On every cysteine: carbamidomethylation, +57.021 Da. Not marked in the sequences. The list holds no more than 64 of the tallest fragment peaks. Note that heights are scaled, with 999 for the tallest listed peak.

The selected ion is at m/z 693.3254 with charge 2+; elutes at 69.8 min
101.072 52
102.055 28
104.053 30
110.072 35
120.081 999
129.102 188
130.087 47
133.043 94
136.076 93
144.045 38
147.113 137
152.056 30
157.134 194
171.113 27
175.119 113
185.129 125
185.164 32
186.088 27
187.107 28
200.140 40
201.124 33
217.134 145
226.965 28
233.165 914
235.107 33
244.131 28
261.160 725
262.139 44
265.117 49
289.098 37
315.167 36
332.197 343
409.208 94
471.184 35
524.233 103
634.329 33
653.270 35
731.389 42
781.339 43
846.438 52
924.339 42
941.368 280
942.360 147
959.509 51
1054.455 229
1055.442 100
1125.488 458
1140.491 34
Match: FLALCQEDFDK (confidence 0.99)
Modifications: only the fixed ones | Molecular formula: C62H92N14O20S | Precursor error: +2.1 ppm | Share of listed intensity explained: 80% | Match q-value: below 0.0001 | Neutral mass: 1384.636 Da | Stretches of unproven order: F1-L2
Peak assignments: 101.072 immonium Q | 102.055 immonium E | 120.081 immonium F | 129.102 y1-H2O+ | 130.087 y1-NH3+ | 133.043 immonium C(cam) | 147.113 y1+ | 157.134 internal LA-CO | 185.129 internal LA | 233.165 a2+ | 244.131 y2-H2O+ | 261.160 b2+ | 262.139 y2+ | 289.098 internal CQ | 332.197 b3+ | 409.208 y3+ | 471.184 y7++ | 524.233 y4+ | 653.270 y5+ | 781.339 y6+ | 924.339 y7-NH3+ | 941.368 y7+ | 1054.455 y8+ | 1125.488 y9+

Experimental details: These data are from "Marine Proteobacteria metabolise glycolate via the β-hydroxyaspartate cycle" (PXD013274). Sample source (organism): Paracoccus denitrificans PD1222. The proteins were cleaved with trypsin. The experiment used Q Exactive as its mass spectrometer.